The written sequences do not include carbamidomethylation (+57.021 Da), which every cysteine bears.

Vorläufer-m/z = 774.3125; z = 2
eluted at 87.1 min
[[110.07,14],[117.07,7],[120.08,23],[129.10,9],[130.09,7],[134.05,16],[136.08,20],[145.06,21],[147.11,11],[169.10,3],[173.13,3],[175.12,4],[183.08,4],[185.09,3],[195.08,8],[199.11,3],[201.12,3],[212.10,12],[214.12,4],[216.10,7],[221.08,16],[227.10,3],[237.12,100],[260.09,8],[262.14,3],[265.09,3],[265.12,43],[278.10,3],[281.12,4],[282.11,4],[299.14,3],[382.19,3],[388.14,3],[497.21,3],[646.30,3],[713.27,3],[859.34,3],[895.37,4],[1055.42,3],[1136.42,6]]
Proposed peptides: {"TYFPHFDM[Oxidation]SQGSD": "98%"}
Mods: oxidation on M8 | Chemical formula: C68H90N16O24S | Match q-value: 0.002 | Organism: Taeniopygia guttata | Precursor neutral mass: 1546.610 Da | Residues the ladder does not order: T1-Y2, P4-H5, F6-M8, S9-Q10
Explained peaks:
[[110.07,14] = imm. H,[117.07,7] = int. GS-CO,[120.08,23] = imm. F,[129.10,9] = ?,[130.09,7] = ?,[134.05,16] = y1,[136.08,20] = imm. Y,[145.06,21] = int. GS,[147.11,11] = ?,[169.10,3] = ?,[173.13,3] = ?,[175.12,4] = ?,[183.08,4] = ?,[185.09,3] = ?,[195.08,8] = ?,[199.11,3] = ?,[201.12,3] = ?,[212.10,12] = ?,[214.12,4] = ?,[216.10,7] = int. SQ,[221.08,16] = y2,[227.10,3] = ?,[237.12,100] = a2,[260.09,8] = y3-H2O,[262.14,3] = ?,[265.09,3] = ?,[265.12,43] = b2,[278.10,3] = y3,[281.12,4] = ?,[282.11,4] = ?,[299.14,3] = ?,[382.19,3] = int. FPH,[388.14,3] = y4-H2O,[497.21,3] = int. PHFD,[646.30,3] = b5,[713.27,3] = ?,[859.34,3] = ?,[895.37,4] = ?,[1055.42,3] = b8,[1136.42,6] = y10]

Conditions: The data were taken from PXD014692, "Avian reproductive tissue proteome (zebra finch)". The sample was prepared from Taeniopygia guttata. The sample: run type: fraction series; extract: RIPA buffer protein extract, SDS-PAGE in-gel tryptic digest. Proteins were digested with trypsin. How were the spectra acquired? On Q Exactive, using HCD.